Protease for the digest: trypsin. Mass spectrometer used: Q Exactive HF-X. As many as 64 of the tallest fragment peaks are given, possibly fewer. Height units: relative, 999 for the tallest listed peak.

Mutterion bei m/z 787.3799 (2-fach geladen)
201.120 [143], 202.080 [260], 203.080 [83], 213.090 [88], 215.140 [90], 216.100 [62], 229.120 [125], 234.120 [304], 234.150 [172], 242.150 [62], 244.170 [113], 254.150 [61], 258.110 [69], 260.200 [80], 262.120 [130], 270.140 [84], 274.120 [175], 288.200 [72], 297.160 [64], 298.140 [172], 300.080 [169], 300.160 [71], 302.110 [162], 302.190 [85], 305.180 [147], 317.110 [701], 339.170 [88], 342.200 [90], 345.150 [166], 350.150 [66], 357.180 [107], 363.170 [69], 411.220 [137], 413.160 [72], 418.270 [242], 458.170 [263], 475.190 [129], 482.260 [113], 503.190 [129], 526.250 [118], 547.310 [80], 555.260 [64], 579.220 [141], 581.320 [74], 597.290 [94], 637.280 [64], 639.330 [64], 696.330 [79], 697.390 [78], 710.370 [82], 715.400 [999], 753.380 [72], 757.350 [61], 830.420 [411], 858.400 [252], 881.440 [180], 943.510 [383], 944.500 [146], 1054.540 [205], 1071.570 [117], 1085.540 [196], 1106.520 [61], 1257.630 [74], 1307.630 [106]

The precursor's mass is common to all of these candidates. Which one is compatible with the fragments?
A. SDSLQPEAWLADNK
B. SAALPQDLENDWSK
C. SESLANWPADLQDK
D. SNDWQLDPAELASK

Answer: D

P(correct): 0.99
Fragment matches:
b2	202.080
LD internal	229.120
QL internal	242.150
PAE internal	298.140
b3-NH3	300.080
y3	305.180
b3	317.110
QLD internal	357.180
y4	418.270
PAELA internal	482.260
b4	503.190
y5	547.310
y7-H2O	697.390
y7	715.400
y8	830.420
y9	943.510
y10-NH3	1054.540
y10	1071.570